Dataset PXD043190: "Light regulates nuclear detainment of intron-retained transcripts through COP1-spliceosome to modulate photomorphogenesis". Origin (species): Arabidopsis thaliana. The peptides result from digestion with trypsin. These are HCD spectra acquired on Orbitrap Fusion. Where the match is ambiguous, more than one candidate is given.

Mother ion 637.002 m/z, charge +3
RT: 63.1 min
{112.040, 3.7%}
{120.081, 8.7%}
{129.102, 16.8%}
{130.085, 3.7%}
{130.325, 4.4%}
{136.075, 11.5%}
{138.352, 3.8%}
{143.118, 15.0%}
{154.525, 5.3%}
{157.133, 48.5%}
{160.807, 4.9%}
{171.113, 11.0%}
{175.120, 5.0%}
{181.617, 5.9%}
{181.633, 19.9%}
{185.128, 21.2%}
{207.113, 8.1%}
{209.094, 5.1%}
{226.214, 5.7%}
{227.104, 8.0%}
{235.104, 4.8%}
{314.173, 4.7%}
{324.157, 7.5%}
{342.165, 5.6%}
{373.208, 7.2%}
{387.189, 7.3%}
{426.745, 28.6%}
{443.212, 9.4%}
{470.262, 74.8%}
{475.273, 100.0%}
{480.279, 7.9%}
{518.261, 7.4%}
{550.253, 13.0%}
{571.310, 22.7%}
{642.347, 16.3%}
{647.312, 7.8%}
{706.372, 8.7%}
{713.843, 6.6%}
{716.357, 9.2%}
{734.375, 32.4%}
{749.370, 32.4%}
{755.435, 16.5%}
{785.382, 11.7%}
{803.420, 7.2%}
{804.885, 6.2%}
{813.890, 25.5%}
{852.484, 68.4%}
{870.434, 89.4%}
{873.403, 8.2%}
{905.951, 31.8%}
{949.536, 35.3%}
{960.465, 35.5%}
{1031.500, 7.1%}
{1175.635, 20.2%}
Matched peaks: 373.21 (y3); 470.26 (y4); 642.35 (y6); 755.44 (y7); 852.48 (y8); 426.75 (y8(2+)); 949.54 (y9); 475.27 (y9(2+)); 1175.64 (y11); 185.13 (b2); 314.17 (b3); 443.21 (b4); 571.31 (b5); 734.38 (b6); 960.47 (b8); 129.10 (y1-H2O); 130.09 (y1-NH3); 716.36 (b6-H2O); 157.13 (a2); 209.09 (internal PE-H2O); 227.10 (internal PE); 324.16 (internal PEP); 387.19 (internal EEK); 480.28 (internal PPLAT); 518.26 (internal EKYP); 550.25 (internal EEKY); 136.08 (immonium Y)
Putative IDs: {"ALEEKYPEPPLATPPEK": 0.99}
Modified residues: none; Monoisotopic mass: 1907.9880 Da; Share of listed intensity explained: 64%; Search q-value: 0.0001; Peptide ends: one end was not made by the enzyme; Order taken from the database: A1-L2, P7-E8, A12-T13, P15-K17